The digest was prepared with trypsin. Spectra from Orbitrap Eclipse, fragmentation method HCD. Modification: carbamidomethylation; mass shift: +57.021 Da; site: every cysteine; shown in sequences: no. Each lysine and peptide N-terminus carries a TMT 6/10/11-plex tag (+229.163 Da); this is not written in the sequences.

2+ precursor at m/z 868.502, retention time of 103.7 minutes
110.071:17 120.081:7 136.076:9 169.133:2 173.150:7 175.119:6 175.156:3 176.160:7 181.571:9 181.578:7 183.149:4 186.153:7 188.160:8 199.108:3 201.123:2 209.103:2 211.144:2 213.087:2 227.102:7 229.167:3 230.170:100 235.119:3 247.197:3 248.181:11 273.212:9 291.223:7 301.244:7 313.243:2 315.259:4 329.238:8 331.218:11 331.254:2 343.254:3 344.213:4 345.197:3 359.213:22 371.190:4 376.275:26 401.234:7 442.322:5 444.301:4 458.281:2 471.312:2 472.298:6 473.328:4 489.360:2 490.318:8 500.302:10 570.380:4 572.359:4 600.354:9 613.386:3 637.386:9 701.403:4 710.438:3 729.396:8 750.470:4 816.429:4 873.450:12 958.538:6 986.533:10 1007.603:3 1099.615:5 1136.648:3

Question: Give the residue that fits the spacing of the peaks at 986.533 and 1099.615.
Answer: That is a gap of 113.082, so it matches leucine or isoleucine (L/I) (residue mass 113.084).

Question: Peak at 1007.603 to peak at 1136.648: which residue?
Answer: Observed difference: 129.045. Matching residue: glutamate (E). Residue mass: 129.043.

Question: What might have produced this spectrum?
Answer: ELQESGLIFNK 0.99

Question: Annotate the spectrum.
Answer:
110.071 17 ?
120.081 7 F immonium
136.076 9 ?
169.133 2 ?
173.150 7 ?
175.119 6 ?
175.156 3 ?
176.160 7 ?
181.571 9 ?
181.578 7 ?
183.149 4 ?
186.153 7 ?
188.160 8 ?
199.108 3 ?
201.123 2 ?
209.103 2 ?
211.144 2 ?
213.087 2 ?
227.102 7 ?
229.167 3 ?
230.170 100 cleaved tag
235.119 3 ?
247.197 3 ?
248.181 11 ?
273.212 9 ?
291.223 7 ?
301.244 7 ?
313.243 2 ?
315.259 4 ?
329.238 8 ?
331.218 11 a1
331.254 2 ?
343.254 3 ?
344.213 4 ?
345.197 3 ?
359.213 22 b1
371.190 4 LQE internal
376.275 26 y1
401.234 7 ?
442.322 5 ?
444.301 4 a2
458.281 2 ?
471.312 2 ?
472.298 6 b2
473.328 4 ?
489.360 2 ?
490.318 8 y2
500.302 10 ?
570.380 4 ?
572.359 4 a3
600.354 9 b3
613.386 3 ?
637.386 9 y3
701.403 4 a4
710.438 3 ?
729.396 8 b4
750.470 4 y4
816.429 4 b5
873.450 12 b6
958.538 6 a7
986.533 10 b7
1007.603 3 y7
1099.615 5 b8
1136.648 3 y8

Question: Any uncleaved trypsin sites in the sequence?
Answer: No missed cleavages.

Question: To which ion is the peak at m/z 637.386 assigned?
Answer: The signal at m/z 637.386 corresponds to y3, namely the last 3 residues (FNK), charge 1+.

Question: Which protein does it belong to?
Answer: Surfeit locus protein 6 (Surf6, P70279), residues 186 to 196.

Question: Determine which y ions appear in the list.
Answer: y1, y2, y3, y4, y7 and y8.